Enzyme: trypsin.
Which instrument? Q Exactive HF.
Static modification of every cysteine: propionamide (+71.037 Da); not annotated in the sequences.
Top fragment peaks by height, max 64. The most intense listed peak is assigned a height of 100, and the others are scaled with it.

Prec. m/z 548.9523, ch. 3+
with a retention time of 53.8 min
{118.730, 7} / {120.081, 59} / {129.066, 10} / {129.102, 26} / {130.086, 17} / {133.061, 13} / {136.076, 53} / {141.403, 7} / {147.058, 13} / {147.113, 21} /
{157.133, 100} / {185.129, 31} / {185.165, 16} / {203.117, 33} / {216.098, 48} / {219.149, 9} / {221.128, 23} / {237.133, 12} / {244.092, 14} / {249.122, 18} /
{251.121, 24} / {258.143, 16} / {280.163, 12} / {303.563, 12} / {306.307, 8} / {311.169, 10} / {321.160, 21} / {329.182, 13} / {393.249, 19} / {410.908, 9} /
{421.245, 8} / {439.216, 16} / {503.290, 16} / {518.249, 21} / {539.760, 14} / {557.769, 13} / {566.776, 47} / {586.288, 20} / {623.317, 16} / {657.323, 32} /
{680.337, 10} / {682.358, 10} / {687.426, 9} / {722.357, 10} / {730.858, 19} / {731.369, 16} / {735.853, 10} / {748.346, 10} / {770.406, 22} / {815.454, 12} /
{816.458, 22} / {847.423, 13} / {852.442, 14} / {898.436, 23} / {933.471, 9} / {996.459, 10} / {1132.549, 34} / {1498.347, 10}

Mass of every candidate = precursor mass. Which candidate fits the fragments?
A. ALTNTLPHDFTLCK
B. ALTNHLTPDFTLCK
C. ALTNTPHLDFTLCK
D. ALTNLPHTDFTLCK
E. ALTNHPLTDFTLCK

ALTNLPHTDFTLCK (D).

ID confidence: high, 99%
Peaks accounted for: y1 = 147.11; y2 = 321.16; y5 = 682.36; y7 = 898.44; y8++ = 518.25; y9 = 1132.55; y9++ = 566.78; y10++ = 623.32; y11++ = 680.34; y12++ = 730.86; b2 = 185.13; y1-H2O = 129.10; y1-NH3 = 130.09; y9-H2O++ = 557.77; y12-NH3++ = 722.36; a2 = 157.13; LTN-H2O internal = 311.17; LTN internal = 329.18; immonium F = 120.08